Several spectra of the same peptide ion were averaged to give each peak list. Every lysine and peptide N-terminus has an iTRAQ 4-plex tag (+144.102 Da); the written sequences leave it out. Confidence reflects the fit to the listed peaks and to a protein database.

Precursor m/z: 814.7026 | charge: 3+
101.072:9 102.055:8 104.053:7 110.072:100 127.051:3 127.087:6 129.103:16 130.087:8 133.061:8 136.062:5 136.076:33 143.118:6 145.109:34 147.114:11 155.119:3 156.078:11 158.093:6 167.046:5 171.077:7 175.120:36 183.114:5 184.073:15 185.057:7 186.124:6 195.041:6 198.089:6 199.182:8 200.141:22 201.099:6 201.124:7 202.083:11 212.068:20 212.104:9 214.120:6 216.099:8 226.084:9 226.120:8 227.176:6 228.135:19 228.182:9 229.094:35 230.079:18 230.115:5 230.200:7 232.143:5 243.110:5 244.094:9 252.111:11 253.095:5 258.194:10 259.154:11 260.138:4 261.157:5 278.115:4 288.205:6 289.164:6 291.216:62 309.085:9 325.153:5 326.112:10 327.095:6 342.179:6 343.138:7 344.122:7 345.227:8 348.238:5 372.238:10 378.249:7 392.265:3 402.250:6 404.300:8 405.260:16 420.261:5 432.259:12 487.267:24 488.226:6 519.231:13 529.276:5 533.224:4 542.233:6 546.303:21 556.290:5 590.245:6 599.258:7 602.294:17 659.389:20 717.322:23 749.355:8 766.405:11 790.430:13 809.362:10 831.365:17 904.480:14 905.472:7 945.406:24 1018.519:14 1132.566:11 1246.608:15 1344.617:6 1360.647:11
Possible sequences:
1) LNDDDNNHNNNNNMLNSGIR	99%
PTMs: only the fixed ones | Elemental formula: C92[13C]3H152N35[15N]O38S | Calculated monoisotopic mass: 2441.0860 Da | Matched intensity: 43% | Stretches of unproven order: none
Assignments: 175.12 = y1; 288.21 = y2; 345.23 = y3; 432.26 = y4; 546.30 = y5; 659.39 = y6; 790.43 = y7; 904.48 = y8; 1018.52 = y9; 1132.57 = y10; 1246.61 = y11; 1360.65 = y12; 749.36 = y13++; 258.19 = b1; 372.24 = b2; 487.27 = b3; 602.29 = b4; 717.32 = b5; 831.37 = b6; 945.41 = b7; 158.09 = y1-NH3; 529.28 = y5-NH3; 533.22 = b8-NH3++; 590.25 = b9-NH3++; 230.20 = a1; 343.14 = int NNN; 344.12 = int DNN; 104.05 = imm M; 110.07 = imm H; 145.11 = intact tag; 905.47 = y8 isotope

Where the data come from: The sample analysed here came from Plasmodium falciparum. Fragmentation used: HCD.